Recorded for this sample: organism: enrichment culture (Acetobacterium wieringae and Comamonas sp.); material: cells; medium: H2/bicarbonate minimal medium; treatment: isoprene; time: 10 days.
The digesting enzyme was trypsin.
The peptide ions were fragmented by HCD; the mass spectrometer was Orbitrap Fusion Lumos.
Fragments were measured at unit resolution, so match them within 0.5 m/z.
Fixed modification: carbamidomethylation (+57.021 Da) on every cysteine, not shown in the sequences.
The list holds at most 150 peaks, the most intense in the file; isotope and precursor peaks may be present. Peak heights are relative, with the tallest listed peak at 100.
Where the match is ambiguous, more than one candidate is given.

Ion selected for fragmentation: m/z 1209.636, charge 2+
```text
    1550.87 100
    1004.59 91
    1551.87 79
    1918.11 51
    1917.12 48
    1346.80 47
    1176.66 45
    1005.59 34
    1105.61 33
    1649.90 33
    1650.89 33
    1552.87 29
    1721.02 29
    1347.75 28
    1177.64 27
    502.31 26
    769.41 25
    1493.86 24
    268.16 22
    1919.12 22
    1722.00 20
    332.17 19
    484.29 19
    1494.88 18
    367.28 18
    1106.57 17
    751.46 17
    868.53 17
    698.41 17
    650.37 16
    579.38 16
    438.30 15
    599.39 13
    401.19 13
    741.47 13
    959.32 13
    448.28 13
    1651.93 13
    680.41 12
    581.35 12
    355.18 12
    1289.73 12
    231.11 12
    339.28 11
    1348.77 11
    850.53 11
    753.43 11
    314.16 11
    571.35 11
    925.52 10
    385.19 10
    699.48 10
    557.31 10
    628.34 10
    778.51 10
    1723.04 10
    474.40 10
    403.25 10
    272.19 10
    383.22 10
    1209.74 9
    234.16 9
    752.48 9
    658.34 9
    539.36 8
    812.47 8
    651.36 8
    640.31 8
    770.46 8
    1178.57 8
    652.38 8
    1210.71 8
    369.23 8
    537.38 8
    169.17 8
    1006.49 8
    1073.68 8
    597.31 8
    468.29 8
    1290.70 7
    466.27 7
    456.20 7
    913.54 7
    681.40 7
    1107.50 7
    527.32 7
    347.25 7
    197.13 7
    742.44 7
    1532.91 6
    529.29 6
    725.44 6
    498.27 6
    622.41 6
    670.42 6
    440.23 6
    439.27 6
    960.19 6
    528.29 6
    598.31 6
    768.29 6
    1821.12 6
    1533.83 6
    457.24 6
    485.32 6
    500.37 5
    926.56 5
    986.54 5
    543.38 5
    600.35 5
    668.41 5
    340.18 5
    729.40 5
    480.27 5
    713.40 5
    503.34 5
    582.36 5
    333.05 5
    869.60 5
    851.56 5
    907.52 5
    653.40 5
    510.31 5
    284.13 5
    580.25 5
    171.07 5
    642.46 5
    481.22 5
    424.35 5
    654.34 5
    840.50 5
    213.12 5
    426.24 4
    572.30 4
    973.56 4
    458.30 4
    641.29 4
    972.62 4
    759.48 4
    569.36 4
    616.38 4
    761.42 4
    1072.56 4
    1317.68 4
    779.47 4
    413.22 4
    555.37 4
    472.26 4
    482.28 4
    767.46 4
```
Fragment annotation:
m/z 1550.87: y15
m/z 1004.59: y9
m/z 1551.87: y15 isotope
m/z 1918.11: y19 isotope
m/z 1917.12: y19
m/z 1346.80: y13
m/z 1176.66: y11
m/z 1005.59: y9 isotope
m/z 1105.61: y10
m/z 1649.90: y16
m/z 1650.89: y16 isotope
m/z 1721.02: y17
m/z 1347.75: y13 isotope
m/z 1177.64: y11 isotope
m/z 502.31: b5
m/z 769.41: b8
m/z 1493.86: y14
m/z 1722.00: y17 isotope
m/z 484.29: b5-H2O
m/z 1494.88: y14 isotope
m/z 1106.57: y10 isotope
m/z 751.46: b8-H2O
m/z 868.53: b9
m/z 698.41: b7
m/z 650.37: y6
m/z 579.38: y5
m/z 599.39: b6
m/z 401.19: b4
m/z 741.47: a8
m/z 959.32: y19 2+
m/z 448.28: y4
m/z 680.41: b7-H2O
m/z 581.35: b6-H2O
m/z 1289.73: y12
m/z 850.53: b9-H2O
m/z 571.35: a6
m/z 925.52: b10
m/z 778.51: y7
m/z 474.40: a5
m/z 272.19: b3
m/z 383.22: b4-H2O
m/z 234.16: y2
m/z 752.48: b8-H2O isotope
m/z 651.36: y6 isotope
m/z 770.46: b8 isotope
m/z 1290.70: y12 isotope
m/z 347.25: y3
m/z 1532.91: y15-H2O
m/z 670.42: a7
m/z 926.56: b10 isotope
m/z 986.54: y9-H2O
m/z 600.35: b6 isotope
m/z 503.34: b5 isotope
m/z 869.60: b9 isotope
m/z 580.25: y5 isotope
m/z 171.07: b2
m/z 840.50: a9
m/z 761.42: y7-NH3
m/z 1072.56: b11
m/z 779.47: y7 isotope
Likeliest peptide: AVTETPVAVGFGIATPEQAMTISK
P(correct): 99%
Modifications: none | Chemical formula: C107H176N26O35S | Monoisotopic mass: 2417.2512 Da | Share of listed intensity explained: 64% | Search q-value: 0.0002 | Precursor neutral mass: 2417.257 Da | Stretches of unproven order: A1-V2, P16-E17, S23-K24